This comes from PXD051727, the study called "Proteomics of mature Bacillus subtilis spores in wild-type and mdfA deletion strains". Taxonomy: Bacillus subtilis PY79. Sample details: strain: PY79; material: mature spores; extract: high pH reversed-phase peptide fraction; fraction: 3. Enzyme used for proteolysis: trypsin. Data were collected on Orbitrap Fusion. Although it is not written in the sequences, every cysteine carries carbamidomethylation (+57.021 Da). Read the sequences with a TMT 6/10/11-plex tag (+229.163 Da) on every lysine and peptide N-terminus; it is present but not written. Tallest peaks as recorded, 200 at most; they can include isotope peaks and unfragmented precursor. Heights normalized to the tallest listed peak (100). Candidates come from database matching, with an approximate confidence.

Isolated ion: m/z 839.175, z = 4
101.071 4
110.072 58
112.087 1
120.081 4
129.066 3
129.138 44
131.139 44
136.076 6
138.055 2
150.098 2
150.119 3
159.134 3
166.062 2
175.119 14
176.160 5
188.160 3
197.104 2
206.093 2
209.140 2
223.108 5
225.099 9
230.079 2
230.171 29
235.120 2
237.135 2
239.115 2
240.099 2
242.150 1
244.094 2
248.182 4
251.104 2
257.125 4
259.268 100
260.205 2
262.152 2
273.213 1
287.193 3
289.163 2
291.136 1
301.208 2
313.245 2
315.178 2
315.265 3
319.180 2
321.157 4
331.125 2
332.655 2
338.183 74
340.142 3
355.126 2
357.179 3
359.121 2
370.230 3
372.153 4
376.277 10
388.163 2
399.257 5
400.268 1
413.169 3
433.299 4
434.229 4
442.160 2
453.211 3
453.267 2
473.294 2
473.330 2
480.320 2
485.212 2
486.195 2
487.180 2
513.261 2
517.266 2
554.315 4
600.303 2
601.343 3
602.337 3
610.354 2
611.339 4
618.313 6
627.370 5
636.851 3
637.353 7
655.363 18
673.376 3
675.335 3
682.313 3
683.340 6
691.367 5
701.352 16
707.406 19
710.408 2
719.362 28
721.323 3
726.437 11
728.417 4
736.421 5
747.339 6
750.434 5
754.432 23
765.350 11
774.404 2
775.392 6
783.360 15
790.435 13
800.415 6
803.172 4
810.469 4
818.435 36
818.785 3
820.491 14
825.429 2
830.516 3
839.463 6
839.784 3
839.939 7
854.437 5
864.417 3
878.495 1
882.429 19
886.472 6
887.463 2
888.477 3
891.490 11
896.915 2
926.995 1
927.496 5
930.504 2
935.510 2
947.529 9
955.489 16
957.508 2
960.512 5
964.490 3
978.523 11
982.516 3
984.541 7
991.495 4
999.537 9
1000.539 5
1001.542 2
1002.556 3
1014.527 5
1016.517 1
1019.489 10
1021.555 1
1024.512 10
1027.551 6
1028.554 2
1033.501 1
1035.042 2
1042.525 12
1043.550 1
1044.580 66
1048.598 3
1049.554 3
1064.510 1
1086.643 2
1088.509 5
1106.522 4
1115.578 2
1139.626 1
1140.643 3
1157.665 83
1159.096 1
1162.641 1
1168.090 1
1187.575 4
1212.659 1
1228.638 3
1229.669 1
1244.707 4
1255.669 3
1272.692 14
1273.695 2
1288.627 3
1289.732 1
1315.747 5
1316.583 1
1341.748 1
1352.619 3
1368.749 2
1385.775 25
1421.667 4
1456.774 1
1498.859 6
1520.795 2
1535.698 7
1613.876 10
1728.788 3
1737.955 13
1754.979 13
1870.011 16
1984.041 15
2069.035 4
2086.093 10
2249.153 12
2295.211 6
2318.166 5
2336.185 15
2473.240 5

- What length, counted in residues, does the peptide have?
  Residues: 24.

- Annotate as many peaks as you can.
  175.119 is y1+; 338.183 is y2+; 453.211 is y3+; 810.469 is y4+; 947.529 is y5+; 1044.580 is y6+; 1157.665 is y7+; 1272.692 is y8+; 636.851 is y8++; 1385.775 is y9+; 1498.859 is y10+; 1754.979 is y12+; 1870.011 is y13+; 935.510 is y13++; 1984.041 is y14+; 287.193 is b1+; 434.229 is b2+; 682.313 is b4+; 783.360 is b5+; 882.429 is b6+; 1019.489 is b7+; 1106.522 is b8+; 321.157 is y2-NH3+; 930.504 is y5-NH3+; 1027.551 is y6-NH3+; 1140.643 is y7-NH3+; 1255.669 is y8-NH3+; 1368.749 is y9-NH3+; 1737.955 is y12-NH3+; 926.995 is y13-NH3++; 1115.578 is y16-H2O++; 2318.166 is y17-NH3+; 1159.096 is y17-H2O++; 370.230 is b2-CH4SO+; 517.266 is b3-CH4SO+; 618.313 is b4-CH4SO+; 719.362 is b5-CH4SO+; 765.350 is b5-H2O+; 818.435 is b6-CH4SO+; 864.417 is b6-H2O+; 955.489 is b7-CH4SO+; 1042.525 is b8-CH4SO+; 1088.509 is b8-H2O+; 1352.619 is b10-H2O+; 1535.698 is b12-CH4SO+; 854.437 is a6+; 991.495 is a7+; 197.104 is internal HS-CO; 209.140 is internal VH-CO; 223.108 is internal SY-CO; 225.099 is internal HS; 230.079 is internal ND; 235.120 is internal PH; 237.135 is internal VH; 242.150 is internal QI; 244.094 is internal DQ; 251.104 is internal SY; 257.125 is internal QQ; 331.125 is internal TND; 372.153 is internal DQQ; 388.163 is internal HSY; 473.294 is internal KD; 486.195 is internal NDQQ; 610.354 is internal HKD; 707.406 is internal PHKD; 101.071 is Q immonium; 110.072 is H immonium; 112.087 is R-NH3 immonium; 136.076 is Y immonium; 230.171 is whole tag; 129.138 is reporter ion; 131.139 is reporter ion; 1028.554 is y6-NH3+ M+1; 1273.695 is y8+ M+1

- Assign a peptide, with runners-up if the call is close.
  GM(ox)M(ox)TTVHSYTNDQQILDLPHKDYR (0.99)

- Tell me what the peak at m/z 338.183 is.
  m/z 338.183 represents y2+, namely the last 2 residues (YR), charge 1+.

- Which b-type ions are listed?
  b1, b2, b4, b5, b6, b7 and b8.

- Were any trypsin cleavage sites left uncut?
  No cut occurred after K21, so the count is 1.